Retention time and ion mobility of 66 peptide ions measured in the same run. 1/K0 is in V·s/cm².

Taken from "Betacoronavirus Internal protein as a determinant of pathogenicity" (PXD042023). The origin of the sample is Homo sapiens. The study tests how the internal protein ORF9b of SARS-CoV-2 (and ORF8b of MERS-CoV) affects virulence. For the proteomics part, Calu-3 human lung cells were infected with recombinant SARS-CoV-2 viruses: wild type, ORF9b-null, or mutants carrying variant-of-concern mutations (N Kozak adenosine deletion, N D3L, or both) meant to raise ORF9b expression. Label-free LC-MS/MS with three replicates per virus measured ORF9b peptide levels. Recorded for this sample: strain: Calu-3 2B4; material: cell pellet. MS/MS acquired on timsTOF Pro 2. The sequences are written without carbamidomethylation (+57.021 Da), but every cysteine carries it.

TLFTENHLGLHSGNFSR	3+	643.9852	30.5	0.873
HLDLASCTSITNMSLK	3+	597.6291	37.3	0.897
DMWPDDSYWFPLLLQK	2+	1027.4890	57.8	1.176
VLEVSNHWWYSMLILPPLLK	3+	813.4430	56.3	0.954
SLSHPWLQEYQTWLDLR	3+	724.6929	48.4	0.909
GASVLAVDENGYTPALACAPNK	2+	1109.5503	39.4	1.237
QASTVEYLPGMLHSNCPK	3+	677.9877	33.4	0.962
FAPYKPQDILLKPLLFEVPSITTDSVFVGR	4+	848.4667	54.1	0.964
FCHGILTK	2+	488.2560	16.0	0.815
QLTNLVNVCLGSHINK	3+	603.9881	36.6	0.894
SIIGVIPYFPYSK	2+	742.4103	49.1	1.011
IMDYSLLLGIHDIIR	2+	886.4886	51.0	1.213
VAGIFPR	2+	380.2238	25.7	0.733
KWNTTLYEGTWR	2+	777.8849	32.3	1.024
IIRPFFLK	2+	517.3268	36.8	0.919
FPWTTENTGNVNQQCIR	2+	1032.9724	35.6	1.126
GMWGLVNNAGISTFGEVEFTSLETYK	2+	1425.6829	54.1	1.391
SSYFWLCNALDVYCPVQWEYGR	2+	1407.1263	54.9	1.367
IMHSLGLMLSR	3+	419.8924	33.9	0.726
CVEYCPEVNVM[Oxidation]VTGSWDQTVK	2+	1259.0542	41.5	1.296
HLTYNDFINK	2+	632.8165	27.2	0.941
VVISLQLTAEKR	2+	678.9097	32.1	1.007
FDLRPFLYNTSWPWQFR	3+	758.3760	54.5	0.904
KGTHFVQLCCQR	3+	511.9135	14.4	0.769
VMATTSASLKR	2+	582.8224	13.0	0.895
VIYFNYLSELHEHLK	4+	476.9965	41.8	0.779
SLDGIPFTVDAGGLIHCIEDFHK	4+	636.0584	51.2	0.920
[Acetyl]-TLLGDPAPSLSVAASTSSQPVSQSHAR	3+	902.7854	45.2	0.999
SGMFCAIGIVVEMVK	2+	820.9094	54.8	1.067
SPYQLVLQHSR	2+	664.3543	25.5	0.954
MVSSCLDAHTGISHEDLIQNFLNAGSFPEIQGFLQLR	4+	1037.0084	55.2	1.063
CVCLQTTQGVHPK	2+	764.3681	16.7	1.055
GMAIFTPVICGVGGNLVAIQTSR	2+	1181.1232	52.1	1.276
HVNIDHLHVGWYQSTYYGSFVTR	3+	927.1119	39.2	1.035
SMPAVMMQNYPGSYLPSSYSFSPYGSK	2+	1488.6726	48.8	1.398
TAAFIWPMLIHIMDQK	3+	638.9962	54.2	0.904
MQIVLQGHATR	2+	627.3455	20.0	0.937
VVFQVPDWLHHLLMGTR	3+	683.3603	53.1	0.919
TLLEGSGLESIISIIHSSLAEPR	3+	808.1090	56.1	1.056
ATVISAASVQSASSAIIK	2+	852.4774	39.7	1.195
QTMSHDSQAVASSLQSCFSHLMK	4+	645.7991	40.5	0.936
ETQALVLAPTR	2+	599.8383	28.7	0.894
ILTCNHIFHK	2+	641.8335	17.2	0.940
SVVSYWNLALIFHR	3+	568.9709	50.6	0.848
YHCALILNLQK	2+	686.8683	31.7	0.973
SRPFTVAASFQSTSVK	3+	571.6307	29.5	0.883
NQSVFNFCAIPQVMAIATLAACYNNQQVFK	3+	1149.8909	58.4	1.328
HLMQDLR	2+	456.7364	15.2	0.796
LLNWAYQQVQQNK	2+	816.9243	36.1	1.059
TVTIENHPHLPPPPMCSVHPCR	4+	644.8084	28.4	0.926
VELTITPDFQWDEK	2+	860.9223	46.2	1.083
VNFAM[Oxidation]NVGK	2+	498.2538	23.5	0.816
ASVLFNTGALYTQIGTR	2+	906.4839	44.7	1.144
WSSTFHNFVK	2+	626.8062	27.4	0.934
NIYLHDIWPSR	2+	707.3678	38.0	0.987
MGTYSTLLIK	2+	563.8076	34.3	0.895
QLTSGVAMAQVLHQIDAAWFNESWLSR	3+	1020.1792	56.3	1.060
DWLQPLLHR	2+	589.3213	41.1	0.918
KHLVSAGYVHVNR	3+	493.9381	12.8	0.807
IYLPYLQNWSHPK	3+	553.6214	42.0	0.848
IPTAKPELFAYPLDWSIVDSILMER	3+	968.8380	57.4	1.035
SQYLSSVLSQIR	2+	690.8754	41.9	1.005
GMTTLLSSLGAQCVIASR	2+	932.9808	47.0	1.255
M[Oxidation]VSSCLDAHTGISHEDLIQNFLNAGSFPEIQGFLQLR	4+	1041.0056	55.0	1.056
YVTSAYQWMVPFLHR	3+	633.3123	48.3	0.881
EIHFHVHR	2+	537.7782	10.2	0.839